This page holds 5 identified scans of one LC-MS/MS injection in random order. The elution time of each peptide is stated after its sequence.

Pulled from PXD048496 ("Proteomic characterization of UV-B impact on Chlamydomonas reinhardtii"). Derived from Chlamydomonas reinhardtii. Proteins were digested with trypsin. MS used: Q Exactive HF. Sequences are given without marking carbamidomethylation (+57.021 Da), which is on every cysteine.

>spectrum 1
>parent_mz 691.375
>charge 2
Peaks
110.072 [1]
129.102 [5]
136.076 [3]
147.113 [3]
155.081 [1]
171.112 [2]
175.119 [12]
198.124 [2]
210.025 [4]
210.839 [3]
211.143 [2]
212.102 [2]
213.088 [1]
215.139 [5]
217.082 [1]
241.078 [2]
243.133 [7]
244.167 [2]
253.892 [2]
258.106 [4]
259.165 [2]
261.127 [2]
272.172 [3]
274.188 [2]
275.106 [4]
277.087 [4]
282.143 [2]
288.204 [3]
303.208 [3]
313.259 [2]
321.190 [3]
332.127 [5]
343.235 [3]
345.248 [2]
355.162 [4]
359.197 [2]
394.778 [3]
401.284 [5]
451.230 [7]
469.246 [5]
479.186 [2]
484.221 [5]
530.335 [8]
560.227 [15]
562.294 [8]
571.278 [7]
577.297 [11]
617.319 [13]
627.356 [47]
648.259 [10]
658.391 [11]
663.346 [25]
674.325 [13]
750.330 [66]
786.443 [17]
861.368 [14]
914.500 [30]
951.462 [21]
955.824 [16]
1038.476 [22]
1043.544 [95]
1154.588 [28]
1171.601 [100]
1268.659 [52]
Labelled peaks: 175.12 [y1]; 211.14 [b2]; 215.14 [int(EL-CO)]; 243.13 [int(EL)]; 258.11 [int(QE)]; 288.20 [y2]; 321.19 [b3-H2O]; 355.16 [int(PQE)]; 401.28 [y3]; 530.34 [y4]; 577.30 [y9-H2O 2+]; 658.39 [y5]; 786.44 [y6]; 914.50 [y7]; 1043.54 [y8]; 1154.59 [y9-NH3]; 1171.60 [y9]; 1268.66 [y10]
Sequence: LPQEQQQELLR
Match probability: 99%
Recorded at 18.4 min

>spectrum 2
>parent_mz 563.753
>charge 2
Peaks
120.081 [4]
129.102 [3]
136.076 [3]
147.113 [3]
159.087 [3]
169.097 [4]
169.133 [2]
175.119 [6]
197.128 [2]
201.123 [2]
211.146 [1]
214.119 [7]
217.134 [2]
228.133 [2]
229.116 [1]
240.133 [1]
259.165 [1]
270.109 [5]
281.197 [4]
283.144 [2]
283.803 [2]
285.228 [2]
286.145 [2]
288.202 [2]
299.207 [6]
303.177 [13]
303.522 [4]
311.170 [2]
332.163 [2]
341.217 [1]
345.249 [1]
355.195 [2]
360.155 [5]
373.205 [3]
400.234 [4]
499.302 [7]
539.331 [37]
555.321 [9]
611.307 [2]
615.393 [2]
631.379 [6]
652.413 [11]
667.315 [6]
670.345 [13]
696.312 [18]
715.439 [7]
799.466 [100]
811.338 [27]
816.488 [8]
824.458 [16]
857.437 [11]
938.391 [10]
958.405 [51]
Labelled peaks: 120.08 [immonium F]; 169.10 [b2]; 175.12 [y1]; 303.18 [y2]; 360.16 [int(PFD)]; 696.31 [y5]; 811.34 [y6]; 958.41 [y7]
Sequence: APFDMFDQR
Match probability: 99%
Recorded at 45.7 min

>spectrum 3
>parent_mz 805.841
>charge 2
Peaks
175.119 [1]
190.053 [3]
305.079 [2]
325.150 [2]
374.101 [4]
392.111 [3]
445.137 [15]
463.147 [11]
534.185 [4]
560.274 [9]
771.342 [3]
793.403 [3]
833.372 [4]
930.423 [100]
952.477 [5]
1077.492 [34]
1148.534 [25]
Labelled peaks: 175.12 [y1]; 190.05 [b1]; 305.08 [b2]; 374.10 [b3-H2O]; 392.11 [b3]; 445.14 [b4-H2O]; 463.15 [b4]; 534.19 [b5]; 560.27 [y4]; 833.37 [y7]; 930.42 [y8]; 1077.49 [y9]; 1148.53 [y10]
Sequence: (ac)-M(ox)DSAAFPSADEQQR
Match probability: 99%
Recorded at 19.0 min

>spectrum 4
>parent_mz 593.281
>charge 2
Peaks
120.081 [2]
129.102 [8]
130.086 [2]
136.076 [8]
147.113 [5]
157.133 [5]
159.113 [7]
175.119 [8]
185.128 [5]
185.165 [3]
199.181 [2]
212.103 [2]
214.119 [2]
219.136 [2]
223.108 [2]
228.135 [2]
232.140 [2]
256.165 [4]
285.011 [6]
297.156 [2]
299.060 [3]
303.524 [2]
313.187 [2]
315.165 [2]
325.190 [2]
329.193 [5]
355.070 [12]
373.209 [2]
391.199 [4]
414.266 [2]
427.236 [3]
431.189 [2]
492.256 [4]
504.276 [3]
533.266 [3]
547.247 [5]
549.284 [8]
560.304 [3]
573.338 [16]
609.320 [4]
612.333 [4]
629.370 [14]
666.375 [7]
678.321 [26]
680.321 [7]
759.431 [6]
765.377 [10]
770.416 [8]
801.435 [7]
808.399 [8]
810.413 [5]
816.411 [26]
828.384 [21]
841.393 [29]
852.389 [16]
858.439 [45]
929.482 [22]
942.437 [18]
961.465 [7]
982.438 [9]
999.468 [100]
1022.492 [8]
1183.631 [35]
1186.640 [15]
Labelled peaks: 136.08 [immonium Y]; 159.11 [a2]; 175.12 [y1]; 549.28 [y4]; 678.32 [y5]; 841.39 [y6]; 942.44 [y7]; 982.44 [y8-NH3]; 999.47 [y8]
Sequence: SVGTYECTIR
Match probability: 99%
Recorded at 14.9 min

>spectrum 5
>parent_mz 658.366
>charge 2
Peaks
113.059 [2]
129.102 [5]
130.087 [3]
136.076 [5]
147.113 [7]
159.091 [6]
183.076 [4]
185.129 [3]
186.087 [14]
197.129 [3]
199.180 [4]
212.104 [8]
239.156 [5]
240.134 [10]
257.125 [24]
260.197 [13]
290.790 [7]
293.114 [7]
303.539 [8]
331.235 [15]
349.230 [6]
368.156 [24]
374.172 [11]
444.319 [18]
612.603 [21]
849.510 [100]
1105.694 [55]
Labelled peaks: 129.10 [y1-H2O]; 130.09 [y1-NH3]; 136.08 [immonium Y]; 147.11 [y1]; 183.08 [b2]; 185.13 [int(LA)]; 186.09 [int(GQ)]; 212.10 [a3]; 257.13 [int(AGQ)]; 260.20 [y2]; 293.11 [int(EY)]; 331.24 [y3]; 368.16 [b4]; 444.32 [y4]; 849.51 [y7]
Sequence: (pyro)-QAGQVEYLLALK
Match probability: 99%
Recorded at 87.2 min